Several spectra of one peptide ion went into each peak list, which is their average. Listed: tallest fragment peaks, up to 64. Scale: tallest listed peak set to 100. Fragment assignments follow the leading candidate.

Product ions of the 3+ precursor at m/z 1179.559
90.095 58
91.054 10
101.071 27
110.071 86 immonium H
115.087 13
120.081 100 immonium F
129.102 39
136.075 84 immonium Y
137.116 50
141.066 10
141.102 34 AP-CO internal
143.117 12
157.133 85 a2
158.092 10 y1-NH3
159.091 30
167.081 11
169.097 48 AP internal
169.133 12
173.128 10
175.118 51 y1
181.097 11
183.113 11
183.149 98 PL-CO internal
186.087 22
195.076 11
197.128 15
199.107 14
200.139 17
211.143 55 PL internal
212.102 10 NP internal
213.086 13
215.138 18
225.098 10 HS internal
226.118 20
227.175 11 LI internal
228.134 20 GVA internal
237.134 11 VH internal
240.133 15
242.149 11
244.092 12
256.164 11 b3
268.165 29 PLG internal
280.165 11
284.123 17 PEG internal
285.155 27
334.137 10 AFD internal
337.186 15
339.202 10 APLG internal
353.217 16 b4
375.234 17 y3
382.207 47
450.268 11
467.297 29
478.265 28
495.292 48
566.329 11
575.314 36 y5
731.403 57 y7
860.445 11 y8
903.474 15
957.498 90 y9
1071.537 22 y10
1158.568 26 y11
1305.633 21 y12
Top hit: ALAPLGN(deam)LIAFDVHSTDYC(cam)GDFSNPEGVAETVR - 0.90
Calculated mass: 3535.6566 Da
Share of listed intensity explained: 60%
Species: Escherichia coli
Stretches of unproven order: A1-A3, L5-D21, G27-V28, A29-E30, T31-V32

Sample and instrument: Sampled organism(s): Escherichia coli. Note that fragmentation was by HCD.